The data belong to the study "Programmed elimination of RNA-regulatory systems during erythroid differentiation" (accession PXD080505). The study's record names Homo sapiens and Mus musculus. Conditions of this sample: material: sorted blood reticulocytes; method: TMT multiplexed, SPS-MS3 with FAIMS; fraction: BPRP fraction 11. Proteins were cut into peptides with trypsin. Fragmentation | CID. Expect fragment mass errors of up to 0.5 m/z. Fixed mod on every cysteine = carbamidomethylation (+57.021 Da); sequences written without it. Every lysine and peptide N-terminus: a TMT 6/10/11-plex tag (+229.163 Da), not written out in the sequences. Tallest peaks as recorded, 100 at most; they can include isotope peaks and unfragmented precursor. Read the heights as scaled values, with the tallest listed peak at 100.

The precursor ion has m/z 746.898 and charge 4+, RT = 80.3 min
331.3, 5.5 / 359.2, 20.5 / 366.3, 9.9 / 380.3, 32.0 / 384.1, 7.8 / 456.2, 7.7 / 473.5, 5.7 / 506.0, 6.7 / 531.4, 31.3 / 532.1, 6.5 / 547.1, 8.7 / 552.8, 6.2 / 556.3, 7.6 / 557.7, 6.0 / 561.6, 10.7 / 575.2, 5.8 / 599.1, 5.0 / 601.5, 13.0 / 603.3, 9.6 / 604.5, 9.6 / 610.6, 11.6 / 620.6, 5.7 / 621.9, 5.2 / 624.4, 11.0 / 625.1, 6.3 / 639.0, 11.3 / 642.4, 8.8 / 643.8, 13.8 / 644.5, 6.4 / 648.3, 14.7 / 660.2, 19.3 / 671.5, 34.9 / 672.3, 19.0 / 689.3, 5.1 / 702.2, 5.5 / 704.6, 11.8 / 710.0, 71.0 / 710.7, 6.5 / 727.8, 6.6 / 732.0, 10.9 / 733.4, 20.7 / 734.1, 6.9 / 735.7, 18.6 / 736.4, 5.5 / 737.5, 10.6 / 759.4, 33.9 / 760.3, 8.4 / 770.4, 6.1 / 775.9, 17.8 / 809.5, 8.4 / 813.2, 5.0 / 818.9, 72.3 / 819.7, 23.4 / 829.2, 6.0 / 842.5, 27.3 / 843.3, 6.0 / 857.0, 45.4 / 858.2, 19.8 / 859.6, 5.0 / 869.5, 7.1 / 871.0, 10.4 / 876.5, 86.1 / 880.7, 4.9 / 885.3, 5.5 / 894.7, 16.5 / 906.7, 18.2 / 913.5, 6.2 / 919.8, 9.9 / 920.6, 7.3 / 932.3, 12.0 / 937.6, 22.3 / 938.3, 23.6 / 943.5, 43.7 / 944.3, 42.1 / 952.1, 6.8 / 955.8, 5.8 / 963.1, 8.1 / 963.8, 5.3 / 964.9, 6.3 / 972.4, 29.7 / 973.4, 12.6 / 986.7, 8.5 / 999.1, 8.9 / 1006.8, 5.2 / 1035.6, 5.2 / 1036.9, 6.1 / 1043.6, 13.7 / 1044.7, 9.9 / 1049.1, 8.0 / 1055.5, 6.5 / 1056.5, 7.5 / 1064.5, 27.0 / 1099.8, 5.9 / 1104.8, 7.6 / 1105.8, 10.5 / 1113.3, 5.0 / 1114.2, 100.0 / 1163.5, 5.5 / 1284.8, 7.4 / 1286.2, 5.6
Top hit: EPFRPGSFRPNWQLANVVENIER
Conf.: high, 99%
Modified residues: only the fixed ones
Calculated mass: 2983.5620 Da
Matched intensity: 40%
Measured neutral mass: 2983.563 Da
Residues the ladder does not order: R4-G6, S7-F8, R9-Q13
Annotation: y4 at 531.4, y5 at 660.2, y8 at 972.4, y9 at 1043.6, y15^2 at 919.8, y22^3 at 876.5, b1 at 359.2, b2 at 456.2, b3 at 603.3, b6 at 913.5, b13^3 at 610.6, b14^3 at 648.3, b16^3 at 710.0, b18^3 at 775.9, b19^3 at 818.9, b20^3 at 857.0, b21^3 at 894.7, b22^3 at 937.6, b4^2 or y6^2 at 380.3, y6 or b4 at 759.4, y8 iso1 at 973.4, y9 iso1 at 1044.7